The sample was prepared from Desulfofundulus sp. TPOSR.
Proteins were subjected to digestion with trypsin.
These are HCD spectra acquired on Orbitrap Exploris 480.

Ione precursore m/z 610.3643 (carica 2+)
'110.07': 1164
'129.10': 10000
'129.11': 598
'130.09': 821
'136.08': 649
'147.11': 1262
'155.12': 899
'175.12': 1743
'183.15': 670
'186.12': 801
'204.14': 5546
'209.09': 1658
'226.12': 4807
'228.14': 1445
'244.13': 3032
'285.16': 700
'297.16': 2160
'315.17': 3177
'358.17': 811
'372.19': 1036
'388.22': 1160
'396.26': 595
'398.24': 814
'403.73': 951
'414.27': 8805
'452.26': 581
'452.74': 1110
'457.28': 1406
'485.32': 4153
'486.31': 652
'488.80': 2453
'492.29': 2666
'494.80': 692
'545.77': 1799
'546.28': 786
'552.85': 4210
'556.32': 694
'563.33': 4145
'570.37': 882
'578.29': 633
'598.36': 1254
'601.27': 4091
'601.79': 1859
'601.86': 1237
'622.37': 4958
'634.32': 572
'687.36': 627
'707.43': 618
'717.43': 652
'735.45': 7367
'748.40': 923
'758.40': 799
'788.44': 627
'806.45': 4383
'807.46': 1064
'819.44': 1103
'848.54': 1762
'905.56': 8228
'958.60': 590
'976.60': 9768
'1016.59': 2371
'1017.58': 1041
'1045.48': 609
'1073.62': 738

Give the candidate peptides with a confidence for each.
1. DKAGIIHAPIGK, 99%

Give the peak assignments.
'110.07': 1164 [immonium H]
'129.10': 10000 [y1-H2O]
'129.11': 598 [unknown]
'130.09': 821 [y1-NH3]
'136.08': 649 [unknown]
'147.11': 1262 [y1]
'155.12': 899 [unknown]
'175.12': 1743 [unknown]
'183.15': 670 [unknown]
'186.12': 801 [y2-H2O]
'204.14': 5546 [y2]
'209.09': 1658 [unknown]
'226.12': 4807 [b2-H2O]
'228.14': 1445 [unknown]
'244.13': 3032 [b2]
'285.16': 700 [unknown]
'297.16': 2160 [b3-H2O]
'315.17': 3177 [b3]
'358.17': 811 [unknown]
'372.19': 1036 [b4]
'388.22': 1160 [unknown]
'396.26': 595 [y4-H2O]
'398.24': 814 [unknown]
'403.73': 951 [b8++]
'414.27': 8805 [y4]
'452.26': 581 [b9++]
'452.74': 1110 [unknown]
'457.28': 1406 [unknown]
'485.32': 4153 [y5]
'486.31': 652 [unknown]
'488.80': 2453 [y10++]
'492.29': 2666 [unknown]
'494.80': 692 [unknown]
'545.77': 1799 [unknown]
'546.28': 786 [unknown]
'552.85': 4210 [y11++]
'556.32': 694 [unknown]
'563.33': 4145 [unknown]
'570.37': 882 [a6]
'578.29': 633 [unknown]
'598.36': 1254 [b6]
'601.27': 4091 [unknown]
'601.79': 1859 [unknown]
'601.86': 1237 [unknown]
'622.37': 4958 [y6]
'634.32': 572 [unknown]
'687.36': 627 [unknown]
'707.43': 618 [unknown]
'717.43': 652 [unknown]
'735.45': 7367 [y7]
'748.40': 923 [unknown]
'758.40': 799 [unknown]
'788.44': 627 [b8-H2O]
'806.45': 4383 [b8]
'807.46': 1064 [unknown]
'819.44': 1103 [unknown]
'848.54': 1762 [y8]
'905.56': 8228 [y9]
'958.60': 590 [unknown]
'976.60': 9768 [y10]
'1016.59': 2371 [b10]
'1017.58': 1041 [unknown]
'1045.48': 609 [unknown]
'1073.62': 738 [b11]

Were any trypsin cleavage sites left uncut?
1, namely after K2.

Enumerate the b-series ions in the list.
b2, b3, b4, b6, b8, b9, b10 and b11.

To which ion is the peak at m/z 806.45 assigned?
The ion b8 gives the peak at m/z 806.45; it corresponds to the first 8 residues (DKAGIIHA), charge 1+.